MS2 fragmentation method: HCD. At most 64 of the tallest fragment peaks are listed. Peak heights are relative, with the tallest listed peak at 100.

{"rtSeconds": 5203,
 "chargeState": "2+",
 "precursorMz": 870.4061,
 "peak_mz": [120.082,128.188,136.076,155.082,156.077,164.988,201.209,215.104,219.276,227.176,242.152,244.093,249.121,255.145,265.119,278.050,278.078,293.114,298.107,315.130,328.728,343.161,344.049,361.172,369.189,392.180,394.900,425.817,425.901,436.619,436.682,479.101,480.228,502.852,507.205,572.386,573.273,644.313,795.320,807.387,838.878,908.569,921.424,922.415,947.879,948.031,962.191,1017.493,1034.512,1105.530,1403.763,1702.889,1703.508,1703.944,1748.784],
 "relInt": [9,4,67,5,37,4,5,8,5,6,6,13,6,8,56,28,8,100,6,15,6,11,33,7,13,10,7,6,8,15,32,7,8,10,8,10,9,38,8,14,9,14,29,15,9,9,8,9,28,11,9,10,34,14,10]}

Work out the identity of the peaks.
y1 156.08
y2 255.15
y3 369.19
y5 644.31
y6 807.39
y7 921.42
y8 1034.51
y9 1105.53
b2 293.11
b3 392.18
b4 507.21
y4-NH3 480.23
y8-NH3 1017.49
a2 265.12
VD internal 215.10
DQ internal 244.09
DQA internal 315.13
VDQ internal 343.16
F immonium 120.08
Y immonium 136.08

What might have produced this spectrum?
YEVDQALNYFQNVH
Estimated confidence: 0.99

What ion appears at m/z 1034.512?
m/z: 1034.512 | Ion: y8 | Description: the last 8 residues (LNYFQNVH), charge 1+

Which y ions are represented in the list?
y1, y2, y3, y5, y6, y7, y8 and y9.

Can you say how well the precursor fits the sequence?
The computed m/z is 870.4048; the error is therefore +1.5 ppm.